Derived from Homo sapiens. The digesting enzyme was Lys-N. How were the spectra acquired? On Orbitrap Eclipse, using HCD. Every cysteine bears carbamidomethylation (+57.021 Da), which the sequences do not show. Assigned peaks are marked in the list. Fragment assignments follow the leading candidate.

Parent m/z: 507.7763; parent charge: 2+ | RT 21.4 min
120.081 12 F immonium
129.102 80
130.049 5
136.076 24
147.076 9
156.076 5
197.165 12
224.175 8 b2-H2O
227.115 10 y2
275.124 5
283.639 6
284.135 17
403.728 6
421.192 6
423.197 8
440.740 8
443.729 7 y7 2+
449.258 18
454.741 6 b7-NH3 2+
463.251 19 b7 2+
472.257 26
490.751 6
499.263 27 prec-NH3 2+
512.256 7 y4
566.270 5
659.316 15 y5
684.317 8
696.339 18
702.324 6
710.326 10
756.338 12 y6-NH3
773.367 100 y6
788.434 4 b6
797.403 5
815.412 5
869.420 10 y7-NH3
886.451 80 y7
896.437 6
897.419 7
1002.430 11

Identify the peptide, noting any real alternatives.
{"KLNFREHA": "99%"}

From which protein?
Microtubule-associated protein 2 (MAP2, P11137), residues 1761 to 1768.

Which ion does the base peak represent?
m/z: 773.367 | Ion: y6 | Description: the last 6 residues (NFREHA), charge 1+

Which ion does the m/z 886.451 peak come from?
Peak at m/z 886.451, assigned y7: the last 7 residues (LNFREHA), charge 1+.